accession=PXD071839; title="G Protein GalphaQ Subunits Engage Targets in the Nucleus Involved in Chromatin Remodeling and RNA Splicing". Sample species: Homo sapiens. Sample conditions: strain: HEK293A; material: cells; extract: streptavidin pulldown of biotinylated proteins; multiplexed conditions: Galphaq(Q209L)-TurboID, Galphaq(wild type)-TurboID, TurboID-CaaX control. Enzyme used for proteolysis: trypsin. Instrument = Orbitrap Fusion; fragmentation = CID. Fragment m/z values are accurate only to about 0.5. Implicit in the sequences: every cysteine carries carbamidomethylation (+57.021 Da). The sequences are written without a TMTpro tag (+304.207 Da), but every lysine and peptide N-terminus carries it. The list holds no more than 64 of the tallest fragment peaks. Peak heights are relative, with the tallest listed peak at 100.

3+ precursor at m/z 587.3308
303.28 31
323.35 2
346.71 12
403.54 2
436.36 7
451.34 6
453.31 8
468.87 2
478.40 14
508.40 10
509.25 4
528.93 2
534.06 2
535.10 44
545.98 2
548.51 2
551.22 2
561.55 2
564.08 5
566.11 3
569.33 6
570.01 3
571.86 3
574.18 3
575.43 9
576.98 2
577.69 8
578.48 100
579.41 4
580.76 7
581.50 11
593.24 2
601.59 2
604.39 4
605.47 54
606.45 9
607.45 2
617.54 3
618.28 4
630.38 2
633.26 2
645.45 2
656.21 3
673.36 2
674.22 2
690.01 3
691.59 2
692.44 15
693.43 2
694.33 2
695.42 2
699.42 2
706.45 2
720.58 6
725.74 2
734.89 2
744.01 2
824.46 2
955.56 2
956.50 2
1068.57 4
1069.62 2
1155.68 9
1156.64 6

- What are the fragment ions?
  - y1 +K, 451.34
- y2 +G, 508.40
- y3 +P, 605.47
- y3++, 303.28
- y4 +S, 692.44
- y4++, 346.71
- y6++ +ML, 468.87
- b1 +M, 436.36
- b5, 824.46
- b6 +M, 955.56
- b6++, 478.40
- b7 +L, 1068.57
- b7++, 535.10
- b8 +S, 1155.68
- b8++, 578.48
- prec-H2O+++, 581.50
- y2 iso1, 509.25
- y3 iso1, 606.45
- y4 iso1, 693.43
- b7 iso1, 1069.62
- b8 iso1, 1156.64

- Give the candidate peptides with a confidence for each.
  MPSFGMLSPGK
Est. probability: 99%

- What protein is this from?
  Protein AHNAK2 (AHNAK2, Q8IVF2), residues 4470 to 4480.

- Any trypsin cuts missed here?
  There are none.

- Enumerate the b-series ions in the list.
  b1, b5, b6, b7 and b8.